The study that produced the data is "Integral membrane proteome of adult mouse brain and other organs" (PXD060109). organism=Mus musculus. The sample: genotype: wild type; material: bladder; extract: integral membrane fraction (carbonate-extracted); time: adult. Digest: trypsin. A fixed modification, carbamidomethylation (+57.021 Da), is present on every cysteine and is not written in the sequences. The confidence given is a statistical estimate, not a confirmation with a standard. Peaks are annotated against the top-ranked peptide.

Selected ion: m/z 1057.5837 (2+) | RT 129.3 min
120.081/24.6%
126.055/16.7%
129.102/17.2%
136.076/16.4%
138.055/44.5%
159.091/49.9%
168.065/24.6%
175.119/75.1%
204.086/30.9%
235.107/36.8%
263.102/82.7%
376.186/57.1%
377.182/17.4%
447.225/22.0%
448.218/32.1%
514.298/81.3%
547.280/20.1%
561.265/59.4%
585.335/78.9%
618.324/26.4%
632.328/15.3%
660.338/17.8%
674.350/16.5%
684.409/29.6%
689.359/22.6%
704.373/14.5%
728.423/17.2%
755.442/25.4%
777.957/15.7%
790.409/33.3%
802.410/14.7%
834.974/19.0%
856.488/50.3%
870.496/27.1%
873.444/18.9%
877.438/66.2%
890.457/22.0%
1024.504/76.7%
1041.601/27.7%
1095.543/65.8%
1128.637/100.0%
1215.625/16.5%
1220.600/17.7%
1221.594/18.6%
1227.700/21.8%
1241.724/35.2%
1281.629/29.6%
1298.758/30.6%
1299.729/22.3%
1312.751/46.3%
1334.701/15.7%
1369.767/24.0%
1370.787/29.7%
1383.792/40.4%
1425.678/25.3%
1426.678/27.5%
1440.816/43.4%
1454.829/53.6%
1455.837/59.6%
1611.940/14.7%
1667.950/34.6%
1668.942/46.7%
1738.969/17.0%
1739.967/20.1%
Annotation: none made
Peptide candidates: unassigned
Neutral mass: 2113.153 Da